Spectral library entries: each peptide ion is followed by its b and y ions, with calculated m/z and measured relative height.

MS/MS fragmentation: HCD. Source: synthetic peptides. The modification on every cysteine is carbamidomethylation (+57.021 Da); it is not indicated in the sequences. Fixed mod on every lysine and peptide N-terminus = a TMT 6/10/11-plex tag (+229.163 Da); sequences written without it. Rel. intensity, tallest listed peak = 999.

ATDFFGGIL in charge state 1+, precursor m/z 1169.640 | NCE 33
301.207 ... 180 = b1; 402.255 ... 120 = b2
517.282 ... 999 = b3; 664.350 ... 440 = b4
811.419 ... 300 = b5; 868.440 ... 200 = b6
925.462 ... 450 = b7; 1038.546 ... 230 = b8

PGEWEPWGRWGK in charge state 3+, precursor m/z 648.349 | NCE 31
310.192 ... 10 = y3 2+; 376.276 ... 80 = y1
384.244 ... 20 = b2; 416.753 ... 20 = y5 2+
433.297 ... 150 = y2; 509.793 ... 10 = y6 2+
513.287 ... 180 = b3; 558.319 ... 999 = y7 2+
619.377 ... 220 = y3; 622.841 ... 20 = y8 2+
662.835 ... 150 = b9 2+; 699.366 ... 110 = b4
715.880 ... 210 = y9 2+; 775.478 ... 20 = y4
780.401 ... 30 = y10 2+; 808.912 ... 60 = y11 2+
828.409 ... 699 = b5; 1111.541 ... 30 = b7
1115.631 ... 50 = y7; 1168.562 ... 20 = b8
1244.674 ... 10 = y8

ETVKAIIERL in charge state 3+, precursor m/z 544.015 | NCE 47
132.102 ... 50 = y1; 288.203 ... 300 = y2
359.213 ... 330 = b1; 417.246 ... 150 = y3
458.797 ... 729 = b4 2+; 460.260 ... 280 = b2
494.316 ... 999 = b5 2+; 530.330 ... 150 = y4
536.358 ... 60 = y7 2+; 550.858 ... 569 = b6 2+
559.329 ... 190 = b3; 585.892 ... 30 = y8 2+
607.400 ... 110 = b7 2+; 636.416 ... 40 = y9 2+
643.414 ... 70 = y5; 671.921 ... 160 = b8 2+
714.451 ... 100 = y6; 916.587 ... 50 = b4
987.624 ... 20 = b5

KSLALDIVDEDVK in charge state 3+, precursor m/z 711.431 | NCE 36
337.734 ... 10 = b2 2+; 376.276 ... 140 = y1
394.276 ... 60 = b3 2+; 429.794 ... 110 = b4 2+
475.344 ... 130 = y2; 486.336 ... 70 = b5 2+
543.850 ... 999 = b6 2+; 590.371 ... 80 = y3
600.392 ... 230 = b7 2+; 649.926 ... 80 = b8 2+
707.440 ... 140 = b9 2+; 719.414 ... 100 = y4
771.961 ... 30 = b10 2+; 829.474 ... 80 = b11 2+
834.441 ... 210 = y5; 858.581 ... 10 = b4
879.008 ... 10 = b12 2+; 933.509 ... 130 = y6
1046.593 ... 60 = y7; 1086.692 ... 70 = b6
1161.620 ... 30 = y8; 1199.776 ... 20 = b7
1274.704 ... 20 = y9

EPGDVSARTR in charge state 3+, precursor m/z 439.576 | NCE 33
175.119 ... 70 = y1; 252.156 ... 10 = y4 2+
276.167 ... 50 = y2; 295.672 ... 20 = y5 2+
345.206 ... 999 = y6 2+; 359.213 ... 140 = b1
402.720 ... 10 = y7 2+; 479.757 ... 240 = y9 2+
503.305 ... 10 = y4; 513.287 ... 40 = b3
521.280 ... 20 = b8 2+; 571.804 ... 20 = b9 2+
590.337 ... 30 = y5; 628.314 ... 450 = b4
727.382 ... 20 = b5

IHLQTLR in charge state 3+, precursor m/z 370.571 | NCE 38
175.119 ... 370 = y1; 240.660 ... 150 = b2 2+
288.203 ... 90 = y2; 297.202 ... 10 = b3 2+
343.254 ... 999 = b1; 361.232 ... 20 = b4 2+
384.230 ... 30 = y6 2+; 389.251 ... 270 = y3
480.313 ... 579 = b2; 517.309 ... 310 = y4
593.397 ... 30 = b3; 630.393 ... 100 = y5
767.452 ... 10 = y6

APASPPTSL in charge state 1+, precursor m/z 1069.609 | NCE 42
132.102 ... 20 = y1; 219.134 ... 100 = y2
301.207 ... 999 = b1; 320.182 ... 60 = y3
398.260 ... 240 = b2; 417.234 ... 260 = y4
469.297 ... 350 = b3; 514.287 ... 460 = y5
556.329 ... 180 = b4

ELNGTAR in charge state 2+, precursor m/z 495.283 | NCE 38
175.119 ... 999 = y1; 246.156 ... 90 = y2
359.213 ... 450 = b1; 404.225 ... 130 = y4
472.297 ... 270 = b2; 518.268 ... 170 = y5
586.340 ... 290 = b3; 631.352 ... 430 = y6
643.361 ... 490 = b4; 744.409 ... 539 = b5
815.446 ... 300 = b6

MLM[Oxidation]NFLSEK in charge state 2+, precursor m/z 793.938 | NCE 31
361.211 ... 949 = b1; 376.276 ... 999 = y1
474.295 ... 859 = b2; 505.318 ... 360 = y2
592.350 ... 929 = y3; 621.330 ... 300 = b3
705.434 ... 779 = y4; 735.373 ... 250 = b4
852.503 ... 589 = y5; 882.442 ... 410 = b5
966.546 ... 699 = y6; 995.526 ... 450 = b6
1082.558 ... 150 = b7; 1113.581 ... 400 = y7
1211.600 ... 390 = b8; 1226.665 ... 400 = y8

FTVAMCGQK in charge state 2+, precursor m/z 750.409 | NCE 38
376.276 ... 749 = y1; 377.239 ... 749 = b1
478.286 ... 999 = b2; 504.334 ... 150 = y2
561.356 ... 360 = y3; 577.355 ... 619 = b3
648.392 ... 739 = b4; 721.386 ... 589 = y4
779.432 ... 330 = b5; 852.427 ... 480 = y5
923.464 ... 699 = y6; 939.463 ... 210 = b6
996.484 ... 60 = b7; 1022.532 ... 250 = y7
1123.580 ... 350 = y8